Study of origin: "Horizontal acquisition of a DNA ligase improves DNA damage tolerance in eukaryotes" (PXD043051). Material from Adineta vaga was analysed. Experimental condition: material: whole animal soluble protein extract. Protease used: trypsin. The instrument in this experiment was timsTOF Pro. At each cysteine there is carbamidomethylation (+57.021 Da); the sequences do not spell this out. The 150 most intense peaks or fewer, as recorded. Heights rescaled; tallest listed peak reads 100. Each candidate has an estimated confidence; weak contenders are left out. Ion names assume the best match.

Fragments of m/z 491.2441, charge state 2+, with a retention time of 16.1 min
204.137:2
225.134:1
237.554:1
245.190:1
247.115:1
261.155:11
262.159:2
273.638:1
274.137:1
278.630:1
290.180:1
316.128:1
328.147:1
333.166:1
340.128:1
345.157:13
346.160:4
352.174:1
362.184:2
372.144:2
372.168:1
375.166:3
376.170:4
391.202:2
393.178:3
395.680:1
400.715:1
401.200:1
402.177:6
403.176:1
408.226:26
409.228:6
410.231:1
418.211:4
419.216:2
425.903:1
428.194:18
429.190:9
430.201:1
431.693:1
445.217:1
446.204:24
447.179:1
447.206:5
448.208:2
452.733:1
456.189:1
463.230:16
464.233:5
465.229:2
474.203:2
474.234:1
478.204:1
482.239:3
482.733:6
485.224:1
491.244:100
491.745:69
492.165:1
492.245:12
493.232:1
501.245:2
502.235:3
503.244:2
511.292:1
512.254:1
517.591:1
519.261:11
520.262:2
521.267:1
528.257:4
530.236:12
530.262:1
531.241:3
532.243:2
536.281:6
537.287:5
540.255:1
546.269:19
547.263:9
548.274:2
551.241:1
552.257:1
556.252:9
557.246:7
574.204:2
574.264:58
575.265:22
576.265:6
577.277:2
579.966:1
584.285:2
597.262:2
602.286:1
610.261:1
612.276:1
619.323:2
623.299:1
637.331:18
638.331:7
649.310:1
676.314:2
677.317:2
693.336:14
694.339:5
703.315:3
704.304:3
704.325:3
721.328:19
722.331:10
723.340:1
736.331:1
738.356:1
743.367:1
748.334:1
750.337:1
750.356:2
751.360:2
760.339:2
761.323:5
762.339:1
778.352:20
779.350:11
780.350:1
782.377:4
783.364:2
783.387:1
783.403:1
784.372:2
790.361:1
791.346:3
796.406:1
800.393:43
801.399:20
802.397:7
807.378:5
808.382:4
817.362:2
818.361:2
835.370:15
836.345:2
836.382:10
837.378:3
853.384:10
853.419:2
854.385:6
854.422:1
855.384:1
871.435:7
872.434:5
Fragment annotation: none
Rank 1: none found